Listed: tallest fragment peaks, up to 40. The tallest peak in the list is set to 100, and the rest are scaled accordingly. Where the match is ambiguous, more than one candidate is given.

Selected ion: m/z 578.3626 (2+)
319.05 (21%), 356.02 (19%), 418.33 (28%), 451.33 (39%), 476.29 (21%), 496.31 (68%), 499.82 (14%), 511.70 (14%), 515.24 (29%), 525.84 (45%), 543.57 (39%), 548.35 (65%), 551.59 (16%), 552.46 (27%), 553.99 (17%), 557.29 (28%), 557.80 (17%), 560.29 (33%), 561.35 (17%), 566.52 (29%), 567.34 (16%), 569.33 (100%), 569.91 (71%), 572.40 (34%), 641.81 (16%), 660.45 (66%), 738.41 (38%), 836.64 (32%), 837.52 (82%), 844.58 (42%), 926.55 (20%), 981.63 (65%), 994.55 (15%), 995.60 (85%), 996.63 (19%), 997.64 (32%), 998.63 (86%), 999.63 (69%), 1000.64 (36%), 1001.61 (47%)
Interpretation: [TMTpro]-LLEALHR
Est. probability: 0.95
Modified residues: a TMTpro tag on the N-terminus
Chemical formula: C46[13C]7H91N13[15N]2O13
Protein: CHAD domain-containing protein (KY5_3807, A0A291QBJ0)
Peak assignments: 418.33 b1; 496.31 y4; 569.33 precursor-18^2; 660.45 b3; 738.41 y6; 844.58 b5; 981.63 b6

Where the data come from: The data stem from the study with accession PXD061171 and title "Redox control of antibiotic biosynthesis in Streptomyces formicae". The sample was obtained from Streptomyces formicae. Recorded for this sample: material: whole-cell biomass; medium: SFM agar; time: 5 days growth. Peptides were produced with trypsin as the protease. Acquisition details: instrument Orbitrap Eclipse, fragmentation CID. Low-resolution MS/MS; allow 0.5 m/z on fragment masses.